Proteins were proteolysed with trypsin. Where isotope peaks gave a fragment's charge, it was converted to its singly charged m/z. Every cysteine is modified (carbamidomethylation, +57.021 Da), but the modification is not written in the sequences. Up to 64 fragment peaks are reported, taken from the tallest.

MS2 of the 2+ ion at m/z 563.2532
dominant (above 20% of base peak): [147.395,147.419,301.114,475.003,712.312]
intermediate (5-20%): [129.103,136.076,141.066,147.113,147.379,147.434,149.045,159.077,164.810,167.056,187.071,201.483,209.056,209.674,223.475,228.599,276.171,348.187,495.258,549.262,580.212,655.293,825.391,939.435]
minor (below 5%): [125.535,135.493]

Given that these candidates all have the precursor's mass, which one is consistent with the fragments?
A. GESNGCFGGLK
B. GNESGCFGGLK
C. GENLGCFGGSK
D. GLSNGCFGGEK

C, sequence GENLGCFGGSK. Matched b and y ion counts: 3 for A, 3 for B, 9 for C and 1 for D.

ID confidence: 99%
Identified fragments: 147.113 is y1+ +K; 348.187 is y4+ +GGS; 495.258 is y5+ +F; 655.293 is y6+ +C; 712.312 is y7+ +G; 825.391 is y8+ +L; 939.435 is y9+ +N; 187.071 is b2+ +GE; 301.114 is b3+ +N; 129.103 is y1-H2O+; 159.077 is a2+